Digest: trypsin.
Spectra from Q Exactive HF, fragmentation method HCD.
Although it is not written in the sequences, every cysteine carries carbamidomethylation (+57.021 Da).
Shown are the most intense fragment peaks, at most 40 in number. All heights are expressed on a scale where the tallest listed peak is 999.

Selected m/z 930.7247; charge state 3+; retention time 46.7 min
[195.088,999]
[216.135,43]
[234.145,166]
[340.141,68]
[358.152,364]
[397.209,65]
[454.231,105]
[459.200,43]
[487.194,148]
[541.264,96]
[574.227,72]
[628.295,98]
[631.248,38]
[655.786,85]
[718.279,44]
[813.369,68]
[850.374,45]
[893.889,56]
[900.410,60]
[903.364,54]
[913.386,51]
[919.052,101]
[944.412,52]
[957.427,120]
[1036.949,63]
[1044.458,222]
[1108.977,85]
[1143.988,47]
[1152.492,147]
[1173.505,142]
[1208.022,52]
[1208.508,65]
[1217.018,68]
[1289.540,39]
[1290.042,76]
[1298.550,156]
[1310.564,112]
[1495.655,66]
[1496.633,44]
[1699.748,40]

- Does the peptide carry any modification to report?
  No modification to report.

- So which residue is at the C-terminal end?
  Lysine, K.

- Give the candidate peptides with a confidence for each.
  GHYESGSGQTSGFGQHESGSGQSSGYSK (99%)

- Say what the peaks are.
  234.145 is y(2), 397.209 is y(3), 454.231 is y(4), 541.264 is y(5), 628.295 is y(6), 813.369 is y(8), 900.410 is y(9), 957.427 is y(10), 1044.458 is y(11), 1173.505 is y(12), 1310.564 is y(13), 655.786 is y(13)++, 1495.655 is y(15), 1699.748 is y(17), 850.374 is y(17)++, 893.889 is y(18)++, 944.412 is y(19)++, 1036.949 is y(21)++, 1108.977 is y(23)++, 1152.492 is y(24)++, 1217.018 is y(25)++, 1298.550 is y(26)++, 195.088 is b(2), 358.152 is b(3), 487.194 is b(4), 574.227 is b(5), 631.248 is b(6), 718.279 is b(7), 903.364 is b(9), 216.135 is y(2)-H2O, 1143.988 is y(24)-NH3++, 1208.022 is y(25)-H2O++, 1208.508 is y(25)-NH3++, 1289.540 is y(26)-H2O++, 1290.042 is y(26)-NH3++, 340.141 is b(3)-H2O, 459.200 is a(4)

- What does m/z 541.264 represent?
  m/z 541.264 is labelled y(5), which refers to the last 5 residues (SGYSK), charge 1+.